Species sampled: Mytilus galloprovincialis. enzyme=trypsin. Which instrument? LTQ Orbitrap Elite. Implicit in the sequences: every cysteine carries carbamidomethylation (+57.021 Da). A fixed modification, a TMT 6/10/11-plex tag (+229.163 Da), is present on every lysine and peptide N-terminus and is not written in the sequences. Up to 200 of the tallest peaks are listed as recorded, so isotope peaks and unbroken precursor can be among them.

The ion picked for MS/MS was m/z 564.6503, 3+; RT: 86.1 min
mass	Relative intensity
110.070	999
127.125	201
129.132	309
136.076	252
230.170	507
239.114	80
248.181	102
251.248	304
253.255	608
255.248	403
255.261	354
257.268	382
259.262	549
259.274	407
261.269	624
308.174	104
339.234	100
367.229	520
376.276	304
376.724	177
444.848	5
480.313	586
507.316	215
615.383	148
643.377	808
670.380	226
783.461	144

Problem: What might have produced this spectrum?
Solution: {"HLYHELYMK": "very high, 99%"}

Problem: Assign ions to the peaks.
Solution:
376.276 → y(1)
507.316 → y(2)
670.380 → y(3)
783.461 → y(4)
367.229 → b(1)
480.313 → b(2)
643.377 → b(3)
339.234 → a(1)
615.383 → a(3)
110.070 → Imm-H
136.076 → Imm-Y
230.170 → whole tag
127.125 → reporter ion
129.132 → reporter ion

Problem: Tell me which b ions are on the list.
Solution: b1, b2 and b3.

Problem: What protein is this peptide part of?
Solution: Ribosomal protein L19 (MGAL_10B048134, A0A8B6C9W6), residues 116 to 124.

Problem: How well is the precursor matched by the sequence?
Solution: Expected m/z 564.6496; deviation +1.2 ppm.